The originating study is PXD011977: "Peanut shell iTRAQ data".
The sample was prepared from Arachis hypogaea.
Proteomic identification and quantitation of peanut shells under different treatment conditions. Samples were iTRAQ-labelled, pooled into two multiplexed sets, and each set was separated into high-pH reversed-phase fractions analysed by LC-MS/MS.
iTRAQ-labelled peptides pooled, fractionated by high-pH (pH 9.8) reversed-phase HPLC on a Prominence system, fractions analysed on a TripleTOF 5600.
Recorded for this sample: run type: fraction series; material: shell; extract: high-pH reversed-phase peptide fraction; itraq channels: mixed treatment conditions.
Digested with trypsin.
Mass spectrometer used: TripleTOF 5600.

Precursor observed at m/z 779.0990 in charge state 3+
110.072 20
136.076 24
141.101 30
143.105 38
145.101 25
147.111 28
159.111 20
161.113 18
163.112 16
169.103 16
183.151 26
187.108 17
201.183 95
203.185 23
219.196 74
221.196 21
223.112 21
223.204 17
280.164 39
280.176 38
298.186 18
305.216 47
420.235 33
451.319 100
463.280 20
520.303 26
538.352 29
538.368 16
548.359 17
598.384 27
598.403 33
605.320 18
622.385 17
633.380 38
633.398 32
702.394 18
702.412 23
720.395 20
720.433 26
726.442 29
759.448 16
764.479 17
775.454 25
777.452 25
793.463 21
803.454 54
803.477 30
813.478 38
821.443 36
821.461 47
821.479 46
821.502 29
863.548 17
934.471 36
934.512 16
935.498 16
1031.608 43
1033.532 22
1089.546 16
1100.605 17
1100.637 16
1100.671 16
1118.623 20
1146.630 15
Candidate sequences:
- (+304.21)-GTGLSTPLSVSSMSQFK(+304.21) (0.99)
Calculated mass: 2334.2715 Da | Error: +1.6 ppm | Matched intensity: 28% | Bond coverage: 11 of 16 | Measured neutral mass: 2334.275 Da
Assigned peaks:
y1	451.32
b2	463.28
b3	520.30
y2	598.38
b4	633.38
b5-18	702.41
b5	720.43
y3	726.44
b6-18	803.45
y4	813.48
b6	821.46
b8	1031.61
b9-18	1100.64
b9	1118.62